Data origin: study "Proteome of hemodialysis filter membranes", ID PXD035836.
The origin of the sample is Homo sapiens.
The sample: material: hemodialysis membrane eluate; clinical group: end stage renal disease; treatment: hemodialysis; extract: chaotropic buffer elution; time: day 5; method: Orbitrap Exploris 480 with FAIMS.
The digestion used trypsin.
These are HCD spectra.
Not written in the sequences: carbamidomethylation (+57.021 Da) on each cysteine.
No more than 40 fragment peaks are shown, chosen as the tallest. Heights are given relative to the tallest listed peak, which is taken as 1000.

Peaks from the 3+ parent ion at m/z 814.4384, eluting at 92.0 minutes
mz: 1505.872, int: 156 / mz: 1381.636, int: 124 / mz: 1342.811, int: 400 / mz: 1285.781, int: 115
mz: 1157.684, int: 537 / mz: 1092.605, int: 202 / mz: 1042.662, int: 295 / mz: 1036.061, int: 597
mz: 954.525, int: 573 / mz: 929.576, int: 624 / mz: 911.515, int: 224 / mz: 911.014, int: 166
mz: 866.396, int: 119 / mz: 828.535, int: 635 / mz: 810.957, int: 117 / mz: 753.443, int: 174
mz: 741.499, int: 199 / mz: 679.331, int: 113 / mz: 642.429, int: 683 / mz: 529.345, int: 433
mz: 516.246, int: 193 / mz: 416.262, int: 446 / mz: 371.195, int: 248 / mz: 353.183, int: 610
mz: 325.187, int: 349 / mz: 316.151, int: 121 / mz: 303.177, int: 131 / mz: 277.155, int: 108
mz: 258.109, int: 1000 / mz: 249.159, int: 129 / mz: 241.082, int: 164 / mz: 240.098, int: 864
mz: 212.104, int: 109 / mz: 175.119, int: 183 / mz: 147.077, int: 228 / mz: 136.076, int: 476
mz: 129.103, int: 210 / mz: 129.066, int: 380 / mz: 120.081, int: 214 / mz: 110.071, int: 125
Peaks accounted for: y1+ +R at 175.119, y2+ +Q at 303.177, y3+ +L at 416.262, y4+ +I at 529.345, y5+ +L at 642.429, y6+ +V at 741.499, y7+ +S at 828.535, y8+ +T at 929.576, y9+ +L at 1042.662, y10+ +D at 1157.684, y11+ +K at 1285.781, y12+ +G at 1342.811, y13+ +Y at 1505.872, y13++ at 753.443, y14++ +D at 810.957, y16++ +SL at 911.014, y17++ +S at 954.525, y18++ +Y at 1036.061, y19++ +I at 1092.605, b2+ +EQ at 258.109, b3+ +I at 371.195, b2-H2O+ at 240.098, b2-NH3+ at 241.082, b3-H2O+ at 353.183, b4-H2O+ at 516.246, b12-H2O+ at 1381.636, internal IY-CO at 249.159, internal IY at 277.155, internal SLD at 316.151, Imm-Y at 136.076, y16++ isotope at 911.515
Candidate sequences:
- EQIYSSLDYGKDLTSVLILQR, 99%
Modifications: none
Calculated mass: 2440.2850 Da
Precursor error: +3.4 ppm
Share of listed intensity explained: 86%
Bond coverage: 18 of 20
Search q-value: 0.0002
Order not shown by the fragments: E1-Q2, S6-L7